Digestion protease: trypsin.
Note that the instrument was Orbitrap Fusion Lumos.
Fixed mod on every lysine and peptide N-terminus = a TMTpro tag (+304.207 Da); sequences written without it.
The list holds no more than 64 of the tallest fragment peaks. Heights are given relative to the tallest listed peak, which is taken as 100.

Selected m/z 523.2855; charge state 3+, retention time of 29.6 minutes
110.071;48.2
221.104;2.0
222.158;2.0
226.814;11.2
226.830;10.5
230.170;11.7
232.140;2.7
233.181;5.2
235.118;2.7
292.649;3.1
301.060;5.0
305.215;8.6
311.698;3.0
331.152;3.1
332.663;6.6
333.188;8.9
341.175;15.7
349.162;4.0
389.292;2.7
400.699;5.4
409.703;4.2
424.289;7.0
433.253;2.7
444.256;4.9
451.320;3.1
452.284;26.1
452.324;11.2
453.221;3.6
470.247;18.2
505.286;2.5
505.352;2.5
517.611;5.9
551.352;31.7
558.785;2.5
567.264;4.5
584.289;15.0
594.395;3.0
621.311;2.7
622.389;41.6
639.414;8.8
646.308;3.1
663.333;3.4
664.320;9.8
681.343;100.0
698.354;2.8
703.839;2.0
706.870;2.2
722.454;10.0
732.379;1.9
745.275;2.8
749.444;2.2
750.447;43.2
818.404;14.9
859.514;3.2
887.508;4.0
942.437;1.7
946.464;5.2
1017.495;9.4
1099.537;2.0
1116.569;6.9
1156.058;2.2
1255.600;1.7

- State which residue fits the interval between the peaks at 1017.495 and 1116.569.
  Taking the difference yields 99.074, in agreement with valine (V), residue mass 99.068.

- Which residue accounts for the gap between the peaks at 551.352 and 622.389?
  A difference of 71.037 is observed; it matches alanine (A), residue mass 71.037.

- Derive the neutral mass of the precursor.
  Computed: 1566.835 Da. Method: (m/z − 1.00728) × 3.

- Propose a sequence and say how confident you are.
  FVAQHPNHTGR (prob. 99%)

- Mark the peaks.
  232.14 -> y2, 333.19 -> y3, 470.25 -> y4, 584.29 -> y5, 292.65 -> y5(2+), 681.34 -> y6, 341.18 -> y6(2+), 818.40 -> y7, 409.70 -> y7(2+), 946.46 -> y8, 1017.50 -> y9, 1116.57 -> y10, 558.79 -> y10(2+), 452.28 -> b1, 551.35 -> b2, 622.39 -> b3, 750.45 -> b4, 887.51 -> b5, 444.26 -> b5(2+), 453.22 -> y4-NH3, 567.26 -> y5-NH3, 663.33 -> y6-H2O, 664.32 -> y6-NH3, 332.66 -> y6-NH3(2+), 400.70 -> y7-H2O(2+), 1099.54 -> y10-NH3, 424.29 -> a1, 594.40 -> a3, 722.45 -> a4, 859.51 -> a5, 517.61 -> prec-NH3(3+), 235.12 -> int(HP), 349.16 -> int(HPN), 110.07 -> imm H, 305.22 -> cleaved tag

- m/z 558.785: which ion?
  It is y10(2+) at m/z 558.785: the last 10 residues (VAQHPNHTGR), charge 2+.

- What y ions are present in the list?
  y2, y3, y4, y5, y6, y7, y8, y9 and y10.

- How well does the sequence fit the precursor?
  The calculated m/z comes out at 523.2853, for an error of +0.4 ppm.

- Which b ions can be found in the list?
  b1, b2, b3, b4 and b5.